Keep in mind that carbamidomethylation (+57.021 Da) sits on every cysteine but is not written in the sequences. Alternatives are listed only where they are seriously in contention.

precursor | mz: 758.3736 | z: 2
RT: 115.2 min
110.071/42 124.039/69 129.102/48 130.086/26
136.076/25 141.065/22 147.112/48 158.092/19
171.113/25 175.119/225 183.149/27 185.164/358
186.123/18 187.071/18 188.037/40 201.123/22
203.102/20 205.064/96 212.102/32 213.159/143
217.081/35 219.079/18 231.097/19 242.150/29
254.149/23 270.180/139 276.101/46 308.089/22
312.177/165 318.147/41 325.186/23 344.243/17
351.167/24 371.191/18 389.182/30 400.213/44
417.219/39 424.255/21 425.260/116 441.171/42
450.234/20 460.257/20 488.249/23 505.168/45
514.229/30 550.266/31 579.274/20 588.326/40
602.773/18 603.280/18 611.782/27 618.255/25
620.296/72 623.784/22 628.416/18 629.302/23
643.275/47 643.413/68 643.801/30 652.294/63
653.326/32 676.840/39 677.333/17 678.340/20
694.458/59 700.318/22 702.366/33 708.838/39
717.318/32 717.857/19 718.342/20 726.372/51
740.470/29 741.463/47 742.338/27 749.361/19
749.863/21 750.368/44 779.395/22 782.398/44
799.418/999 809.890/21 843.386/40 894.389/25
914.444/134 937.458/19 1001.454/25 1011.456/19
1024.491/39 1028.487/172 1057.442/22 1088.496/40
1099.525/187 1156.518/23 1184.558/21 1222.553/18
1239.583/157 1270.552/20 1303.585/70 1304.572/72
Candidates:
* VLGM(+15.99)ANDPNYLHR	high
Chemical formula: C65H102N20O20S
Error: +1.7 ppm
Intensity explained: 71%
Bond coverage: 12 of 12
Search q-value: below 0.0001
From protein: Protein phosphatase 2, regulatory subunit A, beta a (ppp2r1ba, A5PMV7)
Protein positions: 486-498
Assignments: 799.418 [y6], 185.164 [a2], 175.119 [y1], 1099.525 [y9], 1028.487 [y8], 312.177 [y2], 1239.583 [y11-CH4SO], 213.159 [b2], 270.180 [b3], 914.444 [y7], 425.260 [y3], 205.064 [int. GM(+15.99)], 620.296 [y11-CH4SO^2+], 1303.585 [y11], 652.294 [y11^2+], 726.372 [precursor-CH4SO^2+], 276.101 [int. GM(+15.99)A], 400.213 [y6^2+], 782.398 [y6-NH3], 441.171 [int. NDPN], 110.071 [H immonium], 318.147 [int. LGM(+15.99)], 588.326 [y4], 417.219 [b4], 676.840 [y12-CH4SO^2+], 708.838 [y12^2+], 702.366 [y5], 212.102 [int. PN], 717.318 [b7], 653.326 [b7-CH4SO], 550.266 [y9^2+], 389.182 [int. LGM(+15.99)A], 136.076 [Y immonium], 171.113 [int. LG], 488.249 [b5], 623.784 [y10^2+], 700.318 [y12-NH3^2+], 424.255 [b5-CH4SO], 749.863 [precursor-NH3^2+], 460.257 [a5], 158.092 [y1-NH3], 749.361 [precursor-H2O^2+], 1011.456 [y8-NH3], 219.079 [int. M(+15.99)A]
Likely also present: LVSESSATVEYM(+15.99)GK/2 at m/z 758.86, with 147.112 [y1], 351.167 [y3], 514.229 [y4], 643.275 [y5], 742.338 [y6], 843.386 [y7], 1001.454 [y9], 1088.496 [y10], 1304.572 [y12]

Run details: Sampled organism(s): Danio rerio. TCA precipitation, PreOmics iST tryptic digestion, C18 nanoLC (180 min gradient), Q Exactive Plus DDA top10 positive mode, label-free spectral counts. Sample conditions: material: whole brain homogenate. The proteins were cleaved with trypsin.